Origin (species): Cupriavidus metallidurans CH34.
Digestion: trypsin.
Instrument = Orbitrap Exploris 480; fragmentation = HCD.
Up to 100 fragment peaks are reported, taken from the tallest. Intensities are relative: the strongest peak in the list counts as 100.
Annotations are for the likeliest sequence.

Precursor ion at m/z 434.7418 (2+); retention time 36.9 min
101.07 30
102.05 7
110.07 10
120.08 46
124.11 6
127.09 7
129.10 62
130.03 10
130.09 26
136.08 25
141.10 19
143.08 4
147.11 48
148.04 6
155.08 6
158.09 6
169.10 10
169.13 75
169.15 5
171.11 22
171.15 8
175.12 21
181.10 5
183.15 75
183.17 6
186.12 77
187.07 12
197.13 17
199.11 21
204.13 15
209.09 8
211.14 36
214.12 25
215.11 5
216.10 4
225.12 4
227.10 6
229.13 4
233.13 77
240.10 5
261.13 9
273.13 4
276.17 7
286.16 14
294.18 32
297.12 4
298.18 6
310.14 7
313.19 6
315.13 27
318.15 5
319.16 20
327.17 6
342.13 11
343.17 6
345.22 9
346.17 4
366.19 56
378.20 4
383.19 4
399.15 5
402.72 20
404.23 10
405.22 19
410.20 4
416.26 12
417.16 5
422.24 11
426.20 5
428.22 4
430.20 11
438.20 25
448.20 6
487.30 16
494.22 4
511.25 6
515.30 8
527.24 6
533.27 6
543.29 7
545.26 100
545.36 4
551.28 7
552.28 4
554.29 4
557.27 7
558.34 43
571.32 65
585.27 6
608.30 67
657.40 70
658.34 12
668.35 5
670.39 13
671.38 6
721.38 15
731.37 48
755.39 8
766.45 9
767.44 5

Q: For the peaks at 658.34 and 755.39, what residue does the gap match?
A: Subtraction gives 97.05, which matches the residue mass of proline (P) (97.05).

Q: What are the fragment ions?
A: 102.05: imm E; 129.10: y1-H2O; 130.09: y1-NH3; 147.11: y1; 183.15: a2; 186.12: y2-H2O; 204.13: y2; 211.14: b2; 273.13: y5²⁺; 319.16: y3; 342.13: int(PEN(deam)); 378.20: y7²⁺; 399.15: int(PEN(deam)G); 448.20: y4; 527.24: y5-H2O; 545.26: y5; 658.34: y6; 755.39: y7

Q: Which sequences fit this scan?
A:
1. IPIPEN(deam)GK (confidence 99%)